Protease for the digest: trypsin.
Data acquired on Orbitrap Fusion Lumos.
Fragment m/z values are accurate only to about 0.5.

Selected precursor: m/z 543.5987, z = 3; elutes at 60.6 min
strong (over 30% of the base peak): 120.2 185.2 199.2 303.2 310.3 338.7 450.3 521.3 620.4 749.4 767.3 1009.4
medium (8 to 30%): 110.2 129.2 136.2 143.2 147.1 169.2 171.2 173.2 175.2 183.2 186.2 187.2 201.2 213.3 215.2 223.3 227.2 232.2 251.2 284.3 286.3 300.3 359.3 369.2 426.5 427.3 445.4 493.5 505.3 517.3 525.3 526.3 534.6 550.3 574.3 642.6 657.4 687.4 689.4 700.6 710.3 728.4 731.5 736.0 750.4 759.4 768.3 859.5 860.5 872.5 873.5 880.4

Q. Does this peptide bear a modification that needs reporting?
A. Yes, specifically carbamidomethylation on C6.

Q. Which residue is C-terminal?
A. Arginine, written R.

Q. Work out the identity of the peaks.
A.
ion	m/z
y1 +R	175.2
y2 +G	232.2
y3 +A	303.2
y4 +F	450.3
y5 +A	521.3
y6 +V	620.4
y7 +E	749.4
b2 +HL	251.2
b5 +PSD	550.3
b6 +C[Carbamidomethyl]	710.3
b7 +G	767.3
b8 +I	880.4
b9 +E	1009.4
b9++	505.3
y2-NH3	215.2
y7-H2O	731.5
a2	223.3
imm(H)	110.2
imm(F)	120.2
y7 isotope	750.4
b7 isotope	768.3

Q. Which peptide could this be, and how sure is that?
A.
1. HLPSDC[Carbamidomethyl]GIEVAFAGR - 0.99

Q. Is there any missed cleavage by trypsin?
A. Zero missed sites.